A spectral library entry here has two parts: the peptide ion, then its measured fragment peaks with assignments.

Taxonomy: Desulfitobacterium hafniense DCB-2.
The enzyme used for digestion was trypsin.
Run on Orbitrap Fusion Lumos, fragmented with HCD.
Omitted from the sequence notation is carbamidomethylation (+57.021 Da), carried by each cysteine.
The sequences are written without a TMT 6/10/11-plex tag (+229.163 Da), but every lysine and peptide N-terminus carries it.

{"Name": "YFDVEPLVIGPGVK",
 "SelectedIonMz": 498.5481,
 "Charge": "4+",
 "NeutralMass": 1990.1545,
 "msms": {"102.055": [156, "imm E"], "120.081": [133, "imm F"], "155.082": [81, "internal GP"], "169.134": 29, "178.254": 127, "183.113": 26, "183.149": [229, "internal PL-CO"], "185.165": [97, "internal LV-CO"], "197.129": 28, "211.144": [384, "internal PL"], "212.103": [42, "internal GPG"], "213.160": [37, "internal LV"], "230.171": [225, "tag ion"], "230.179": 23, "268.166": [45, "internal IGP"], "283.177": 24, "294.182": 32, "301.208": 29, "310.213": [172, "internal PLV"], "315.214": [100, "y4 2+"], "339.240": 31, "343.256": 27, "353.256": 24, "365.240": [38, "a1"], "367.235": [26, "internal VIGP"], "372.246": 31, "376.277": [669, "y1"], "386.262": 38, "393.235": [129, "b1"], "393.252": 30, "395.303": 29, "429.268": 38, "464.911": 33, "471.349": 30, "475.346": [165, "y2"], "480.321": [44, "internal PLVIG"], "482.922": 50, "486.334": 24, "532.368": [254, "y3"], "540.304": [87, "b2"], "574.342": 29, "576.336": 24, "583.347": 37, "602.337": 95, "603.340": 129, "604.391": 41, "629.421": [144, "y4"], "645.358": 46, "655.331": [999, "b3"], "663.369": 69, "686.442": [349, "y5"], "712.457": 25, "722.416": 41, "726.407": [39, "a4"], "749.406": 87, "750.409": 174, "754.400": [231, "b4"], "799.527": [111, "y6"], "849.476": 81, "855.447": [27, "a5"], "865.429": [22, "b5-H2O"], "883.443": [299, "b5"], "898.597": [33, "y7"], "1093.579": [68, "b7"]}}
How sure: high, 99%

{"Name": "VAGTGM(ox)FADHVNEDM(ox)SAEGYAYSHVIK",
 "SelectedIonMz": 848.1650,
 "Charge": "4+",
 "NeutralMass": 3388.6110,
 "msms": {"110.072": [855, "imm H"], "120.081": [179, "imm F"], "136.076": [501, "imm Y"], "178.252": 441, "193.098": 50, "197.104": [73, "internal SH-CO"], "209.140": [150, "internal HV-CO"], "225.099": [254, "internal SH"], "230.171": [380, "tag ion"], "237.135": [119, "internal HV"], "253.094": [88, "internal DH"], "301.245": [166, "a1"], "324.168": [111, "internal SHV"], "329.240": [166, "b1"], "363.248": [84, "y4 2+"], "376.277": [597, "y1"], "388.162": [53, "internal YSH"], "400.277": [126, "b2"], "457.300": [50, "b3"], "489.362": [999, "y2"], "508.262": 50, "530.352": 50, "570.805": 104, "584.803": 147, "588.431": [736, "y3"], "602.805": 126, "615.368": [161, "b5"], "616.803": [189, "b10 2+"], "634.839": 50, "666.336": [54, "b11 2+"], "666.838": [55, "b11 2+ isotope"], "691.358": 74, "698.406": [151, "b6-CH4SO"], "723.857": 70, "725.489": [339, "y4"], "755.883": 56, "756.384": 69, "762.404": [186, "b6"], "784.429": 282, "787.880": [80, "b13 2+"], "791.464": 112, "812.522": [273, "y5"], "813.393": 92, "813.895": 165, "836.891": 50, "845.393": [105, "b14 2+"], "845.474": [81, "b7-CH4SO"], "845.895": [175, "b14 2+ isotope"], "886.914": 74, "889.423": 53, "916.512": [104, "b8-CH4SO"], "953.923": [71, "b16-NH3 2+"], "957.444": 67, "975.585": [206, "y6"], "980.511": [76, "b8"], "1030.973": 69, "1031.539": [504, "b9-CH4SO"], "1046.622": [156, "y7"], "1058.977": 70, "1090.975": [49, "b19 2+"], "1095.537": [283, "b9"], "1127.016": 59, "1266.705": [77, "y9"], "1267.700": [79, "y9 isotope"]}}
How sure: high, 99%

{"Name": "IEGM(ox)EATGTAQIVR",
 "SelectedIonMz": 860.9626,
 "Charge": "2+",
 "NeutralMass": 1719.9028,
 "msms": {"110.072": 102, "158.093": [49, "y1-NH3"], "175.120": [295, "y1"], "188.160": 48, "200.104": 46, "230.171": [636, "tag ion"], "257.162": [60, "y2-NH3"], "274.188": [41, "y2"], "315.261": [312, "a1"], "343.256": [251, "b1"], "440.742": 70, "444.304": [120, "a2"], "469.253": 65, "472.299": [185, "b2"], "476.753": 34, "501.326": [45, "a3"], "529.321": [274, "b3"], "586.370": [95, "y5"], "612.358": [63, "b4-CH4SO"], "628.390": 119, "687.391": 73, "713.406": 45, "741.402": [149, "b5-CH4SO"], "744.439": [218, "y7"], "785.944": 339, "805.400": [38, "b5"], "806.950": 72, "812.440": [136, "b6-CH4SO"], "819.958": 41, "828.963": [999, "precursor-CH4SO 2+"], "845.487": [90, "y8"], "853.453": 85, "876.437": [46, "b6"], "913.487": [76, "b7-CH4SO"], "914.507": 36, "916.525": [219, "y9"], "970.511": [75, "b8-CH4SO"], "1043.557": 41, "1045.567": [173, "y10"], "1053.545": 35, "1071.555": [86, "b9-CH4SO"], "1099.589": 39, "1100.574": 40, "1124.583": 34, "1128.604": [60, "y11-CH4SO"], "1141.601": 41, "1142.594": [87, "b10-CH4SO"], "1159.618": 38, "1185.626": [329, "y12-CH4SO"], "1228.631": 66, "1270.650": [145, "b11-CH4SO"], "1296.658": 59, "1314.669": [327, "y13-CH4SO"], "1383.734": [39, "b12-CH4SO"], "1412.753": 36, "1413.752": 50, "1427.753": 104, "1455.763": 38, "1481.767": 77, "1484.776": 34, "1498.791": 282, "1499.790": 332, "1501.800": 104, "1502.798": 139}}
How sure: high, 99%